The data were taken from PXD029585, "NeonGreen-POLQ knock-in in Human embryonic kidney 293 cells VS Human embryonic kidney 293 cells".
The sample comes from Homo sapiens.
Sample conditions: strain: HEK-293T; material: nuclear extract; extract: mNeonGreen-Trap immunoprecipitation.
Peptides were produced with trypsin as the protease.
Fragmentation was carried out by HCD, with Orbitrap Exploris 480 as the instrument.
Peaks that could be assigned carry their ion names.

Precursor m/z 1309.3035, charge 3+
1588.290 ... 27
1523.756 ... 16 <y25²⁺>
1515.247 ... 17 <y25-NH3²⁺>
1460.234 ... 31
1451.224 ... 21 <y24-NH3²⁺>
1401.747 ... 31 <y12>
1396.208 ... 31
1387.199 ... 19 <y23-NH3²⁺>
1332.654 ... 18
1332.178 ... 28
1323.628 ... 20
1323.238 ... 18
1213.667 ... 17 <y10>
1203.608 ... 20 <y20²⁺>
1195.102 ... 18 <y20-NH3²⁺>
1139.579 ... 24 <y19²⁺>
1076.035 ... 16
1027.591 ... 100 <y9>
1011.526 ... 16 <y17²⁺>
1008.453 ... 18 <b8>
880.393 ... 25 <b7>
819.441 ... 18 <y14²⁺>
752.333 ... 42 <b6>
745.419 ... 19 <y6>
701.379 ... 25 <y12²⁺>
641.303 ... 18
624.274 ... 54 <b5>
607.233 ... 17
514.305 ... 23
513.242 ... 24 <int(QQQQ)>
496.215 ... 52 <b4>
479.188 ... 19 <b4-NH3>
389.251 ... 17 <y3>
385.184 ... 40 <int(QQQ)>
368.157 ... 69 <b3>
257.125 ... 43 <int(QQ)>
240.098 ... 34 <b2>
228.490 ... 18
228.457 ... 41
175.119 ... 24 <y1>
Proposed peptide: (pyro)-QQQQQQQQQQQQQQQQQQHVTSWPGKQVETLR
Probability: 0.99
Formula: C163H257N57O57
Monoisotopic mass: 3924.8964 Da
Precursor error: -2.0 ppm
Cleavages seen: 17 of 31
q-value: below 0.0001
Source protein: Vascular endothelial zinc finger 1 (VEZF1, Q14119)
Protein positions: 337-368
Organism: Homo sapiens
Stretches of unproven order: Q1-Q2, H19-V20, T21-S22, P24-K26, Q27-E29, T30-L31